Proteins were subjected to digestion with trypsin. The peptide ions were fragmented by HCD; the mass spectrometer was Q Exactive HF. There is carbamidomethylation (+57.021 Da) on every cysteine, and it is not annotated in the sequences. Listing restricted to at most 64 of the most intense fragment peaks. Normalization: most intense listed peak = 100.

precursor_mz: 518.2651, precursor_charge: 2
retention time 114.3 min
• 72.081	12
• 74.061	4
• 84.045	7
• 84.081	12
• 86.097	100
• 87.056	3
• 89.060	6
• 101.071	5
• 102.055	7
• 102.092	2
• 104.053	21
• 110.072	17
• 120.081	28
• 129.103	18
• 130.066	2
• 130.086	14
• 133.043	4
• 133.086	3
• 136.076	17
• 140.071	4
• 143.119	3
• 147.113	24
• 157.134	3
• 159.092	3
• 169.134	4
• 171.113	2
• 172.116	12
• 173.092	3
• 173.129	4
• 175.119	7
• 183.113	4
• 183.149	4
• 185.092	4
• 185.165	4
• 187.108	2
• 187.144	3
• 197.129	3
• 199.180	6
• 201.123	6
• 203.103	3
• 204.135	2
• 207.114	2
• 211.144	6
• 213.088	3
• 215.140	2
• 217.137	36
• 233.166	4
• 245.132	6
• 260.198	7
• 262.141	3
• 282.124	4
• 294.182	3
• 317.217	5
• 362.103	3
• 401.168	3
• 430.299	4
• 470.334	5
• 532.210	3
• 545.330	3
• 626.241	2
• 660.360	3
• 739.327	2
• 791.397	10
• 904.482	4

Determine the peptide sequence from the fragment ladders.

Taking the precursor at m/z 518.2651 with its charge of 2+, we get a neutral mass of 1034.516 Da.

y series read C-terminus first; origin at water plus a proton (19.018):
y1 147.113: +128.095 = K
y2 260.198: +113.085 = L/I
y3 317.217: +57.019 = G
y4 430.299: +113.082 = L/I
y5 545.330: +115.031 = D
y6 660.360: +115.030 = D
y7 791.397: +131.037 = M
y8 904.482: +113.085 = L/I
MH+ exceeds the last y ion by 131.04, corresponding to M

The peptide comes out as MLMDDLGIK, calculated mass 1034.514 Da. Note that the steps do not separate L from I.

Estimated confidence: almost certain, 99%
Annotation: [(84.081, "imm. K-NH3"), (86.097, "imm. L/I"), (104.053, "imm. M"), (129.103, "y(1)-H2O"), (130.086, "y(1)-NH3"), (143.119, "int LG-CO"), (147.113, "y(1)"), (171.113, "int LG"), (217.137, "a(2)"), (245.132, "b(2)"), (260.198, "y(2)"), (317.217, "y(3)"), (362.103, "int MDD"), (401.168, "int DDLG"), (430.299, "y(4)"), (545.330, "y(5)"), (660.360, "y(6)"), (791.397, "y(7)"), (904.482, "y(8)")]